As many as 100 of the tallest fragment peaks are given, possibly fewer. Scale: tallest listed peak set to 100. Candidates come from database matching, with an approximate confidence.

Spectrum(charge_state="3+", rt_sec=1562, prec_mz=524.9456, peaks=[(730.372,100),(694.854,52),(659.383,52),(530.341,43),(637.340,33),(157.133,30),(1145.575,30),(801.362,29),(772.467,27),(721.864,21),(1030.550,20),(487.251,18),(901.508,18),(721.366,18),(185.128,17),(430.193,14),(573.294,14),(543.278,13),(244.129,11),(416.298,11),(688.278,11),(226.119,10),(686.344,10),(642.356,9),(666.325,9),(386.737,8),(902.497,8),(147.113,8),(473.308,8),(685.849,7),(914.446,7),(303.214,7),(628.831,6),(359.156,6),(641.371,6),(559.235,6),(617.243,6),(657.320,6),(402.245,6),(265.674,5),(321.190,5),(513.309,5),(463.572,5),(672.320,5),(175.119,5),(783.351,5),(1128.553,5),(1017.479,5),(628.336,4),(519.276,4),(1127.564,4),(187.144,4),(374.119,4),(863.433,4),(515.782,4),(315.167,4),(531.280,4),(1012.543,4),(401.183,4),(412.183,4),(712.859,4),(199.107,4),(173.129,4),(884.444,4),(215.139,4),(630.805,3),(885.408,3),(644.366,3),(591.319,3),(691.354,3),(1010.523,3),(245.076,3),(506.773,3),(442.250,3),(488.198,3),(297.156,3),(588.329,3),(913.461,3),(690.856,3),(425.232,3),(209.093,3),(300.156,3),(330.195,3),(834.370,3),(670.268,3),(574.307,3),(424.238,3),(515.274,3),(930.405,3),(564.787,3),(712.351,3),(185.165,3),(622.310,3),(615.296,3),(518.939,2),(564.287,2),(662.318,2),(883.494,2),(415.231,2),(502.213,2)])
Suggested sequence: IADKDEELENLRK
ID confidence: near certain, 99%
Modified residues: none; Calculated mass: 1571.8155 Da; Precursor error: -0.3 ppm; Explained intensity: 81%; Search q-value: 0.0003; Measured neutral mass: 1571.815 Da
Annotated peaks: 147.113 -> y1; 303.214 -> y2; 416.298 -> y3; 530.341 -> y4; 265.674 -> y4²⁺; 659.383 -> y5; 330.195 -> y5²⁺; 772.467 -> y6; 386.737 -> y6²⁺; 901.508 -> y7; 1030.550 -> y8; 515.782 -> y8²⁺; 1145.575 -> y9; 573.294 -> y9²⁺; 637.340 -> y10²⁺; 425.232 -> y10³⁺; 694.854 -> y11²⁺; 463.572 -> y11³⁺; 730.372 -> y12²⁺; 487.251 -> y12³⁺; 185.128 -> b2; 300.156 -> b3; 543.278 -> b5; 672.320 -> b6; 801.362 -> b7; 401.183 -> b7²⁺; 914.446 -> b8; 513.309 -> y4-NH3; 641.371 -> y5-H2O; 642.356 -> y5-NH3; 321.190 -> y5-H2O²⁺; 883.494 -> y7-H2O; 442.250 -> y7-H2O²⁺; 1012.543 -> y8-H2O; 506.773 -> y8-H2O²⁺; 1127.564 -> y9-H2O; 1128.553 -> y9-NH3; 564.287 -> y9-H2O²⁺; 628.336 -> y10-H2O²⁺; 628.831 -> y10-NH3²⁺; 685.849 -> y11-H2O²⁺; 686.344 -> y11-NH3²⁺; 721.366 -> y12-H2O²⁺; 721.864 -> y12-NH3²⁺; 783.351 -> b7-H2O; 157.133 -> a2; 518.939 -> parent-H2O³⁺; 244.129 -> DK internal; 245.076 -> DE internal; 315.167 -> ADK internal; 359.156 -> DKD internal; 374.119 -> DEE internal; 430.193 -> ADKD internal; 488.198 -> DKDE internal; 502.213 -> KDEE internal; 519.276 -> parent-H2O³⁺ M+1; 564.787 -> y9-H2O²⁺ M+1

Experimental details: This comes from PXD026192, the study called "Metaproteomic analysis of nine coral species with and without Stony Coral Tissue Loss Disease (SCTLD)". Coral skeleton with tissue was lysed in 5% SDS by brushing and tip sonication, then reduced (DTT), alkylated (CAA) and trypsin-digested on micro S-traps; label-free bottom-up LC-MS/MS on an Orbitrap Fusion Lumos. Sample details: organism: Dichocoenia stokesii; material: coral nubbin (tissue with skeleton). The digestion used trypsin. The spectra were recorded on Orbitrap Fusion Lumos.